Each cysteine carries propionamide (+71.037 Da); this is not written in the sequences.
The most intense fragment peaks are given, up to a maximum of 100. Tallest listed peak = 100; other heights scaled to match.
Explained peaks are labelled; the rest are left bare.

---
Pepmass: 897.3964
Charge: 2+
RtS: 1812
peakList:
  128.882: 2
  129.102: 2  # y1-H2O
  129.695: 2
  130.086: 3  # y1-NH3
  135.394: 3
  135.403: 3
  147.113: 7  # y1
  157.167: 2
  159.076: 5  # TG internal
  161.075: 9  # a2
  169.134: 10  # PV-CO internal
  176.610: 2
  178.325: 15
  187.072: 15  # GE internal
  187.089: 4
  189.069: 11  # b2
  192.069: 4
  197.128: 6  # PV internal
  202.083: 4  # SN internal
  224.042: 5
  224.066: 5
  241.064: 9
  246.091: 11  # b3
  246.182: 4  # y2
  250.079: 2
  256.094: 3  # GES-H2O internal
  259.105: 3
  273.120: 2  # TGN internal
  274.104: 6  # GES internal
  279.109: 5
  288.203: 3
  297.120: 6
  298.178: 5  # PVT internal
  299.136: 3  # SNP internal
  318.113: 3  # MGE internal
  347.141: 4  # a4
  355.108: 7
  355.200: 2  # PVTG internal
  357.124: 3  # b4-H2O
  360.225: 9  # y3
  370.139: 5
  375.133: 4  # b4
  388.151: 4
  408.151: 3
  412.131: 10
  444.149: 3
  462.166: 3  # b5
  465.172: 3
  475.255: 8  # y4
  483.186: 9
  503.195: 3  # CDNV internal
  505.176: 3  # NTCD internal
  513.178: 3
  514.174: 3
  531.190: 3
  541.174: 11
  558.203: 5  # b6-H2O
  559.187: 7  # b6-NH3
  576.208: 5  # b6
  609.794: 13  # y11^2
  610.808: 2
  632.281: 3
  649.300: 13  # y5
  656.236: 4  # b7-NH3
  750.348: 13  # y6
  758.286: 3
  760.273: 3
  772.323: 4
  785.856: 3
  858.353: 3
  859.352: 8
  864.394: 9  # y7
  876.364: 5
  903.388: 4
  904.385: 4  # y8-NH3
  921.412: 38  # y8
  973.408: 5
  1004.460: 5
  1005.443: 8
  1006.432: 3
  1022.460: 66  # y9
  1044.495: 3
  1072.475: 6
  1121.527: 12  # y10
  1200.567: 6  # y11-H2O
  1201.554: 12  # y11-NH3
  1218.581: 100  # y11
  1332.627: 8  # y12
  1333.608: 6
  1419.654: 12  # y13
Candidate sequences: {"GMGESNPVTGNTCDNVK": "99%"}
Modifications: only the fixed ones
Chemical formula: C70H116N22O29S2
Monoisotopic mass: 1792.7720 Da
Precursor mass error: +3.5 ppm
Cleavages seen: 15 of 16
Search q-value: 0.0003
Observed mass: 1792.778 Da

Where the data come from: Recorded for this sample: organism: Arabidopsis thaliana; material: recombinant DMC1 protein purified from Escherichia coli; treatment: in vitro ubiquitination assay. Proteins were digested with trypsin. MS/MS acquired on Orbitrap Fusion Lumos.